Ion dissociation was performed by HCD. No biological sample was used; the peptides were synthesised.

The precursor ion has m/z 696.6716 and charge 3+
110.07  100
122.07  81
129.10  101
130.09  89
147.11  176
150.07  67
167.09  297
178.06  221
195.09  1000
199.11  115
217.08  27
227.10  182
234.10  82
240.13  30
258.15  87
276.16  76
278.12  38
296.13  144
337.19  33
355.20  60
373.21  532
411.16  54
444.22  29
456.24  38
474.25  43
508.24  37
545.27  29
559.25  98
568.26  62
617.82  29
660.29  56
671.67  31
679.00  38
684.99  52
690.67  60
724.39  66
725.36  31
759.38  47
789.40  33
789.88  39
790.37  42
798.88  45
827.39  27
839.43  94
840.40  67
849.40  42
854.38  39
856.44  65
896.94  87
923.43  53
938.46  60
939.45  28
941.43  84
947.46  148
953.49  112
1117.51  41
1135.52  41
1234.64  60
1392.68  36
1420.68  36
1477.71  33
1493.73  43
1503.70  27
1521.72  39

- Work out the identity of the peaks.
  * 195.09 = b2
* 373.21 = y3
* 167.09 = a2
* 227.10 = int(PE)
* 147.11 = y1
* 947.46 = y18++
* 296.13 = b3
* 199.11 = int(PT)
* 953.49 = y9
* 129.10 = y1-H2O
* 110.07 = imm(H)
* 559.25 = b11-H2O++
* 839.43 = y16++
* 130.09 = y1-NH3
* 258.15 = y2-H2O
* 896.94 = y17++
* 276.16 = y2
* 724.39 = y14++
* 856.44 = y8
* 568.26 = b11++
* 1234.64 = y12
* 690.67 = prec-H2O+++
* 355.20 = y3-H2O
* 938.46 = y18-H2O++
* 411.16 = b4
* 759.38 = y7
* 798.88 = b16-H2O++
* 474.25 = y4
* 849.40 = b17-H2O++
* 1117.51 = b11-H2O
* 1135.52 = b11
* 854.38 = b8
* 456.24 = y4-H2O
* 278.12 = b3-H2O
* 617.82 = y12++
* 444.22 = int(TEGR)
* 217.08 = int(TD)

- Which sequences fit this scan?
  - GHTDTEGRPPSPPPTSTPEK | 0.99

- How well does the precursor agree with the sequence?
  We calculate m/z 696.6713, so the error is +0.5 ppm.

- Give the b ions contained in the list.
  b2, b3, b4, b8 and b11.

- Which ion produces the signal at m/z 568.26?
  At m/z 568.26: b11++, corresponding to the first 11 residues (GHTDTEGRPPS), charge 2+.

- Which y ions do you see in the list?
  y1, y2, y3, y4, y7, y8, y9, y12, y14, y16, y17 and y18.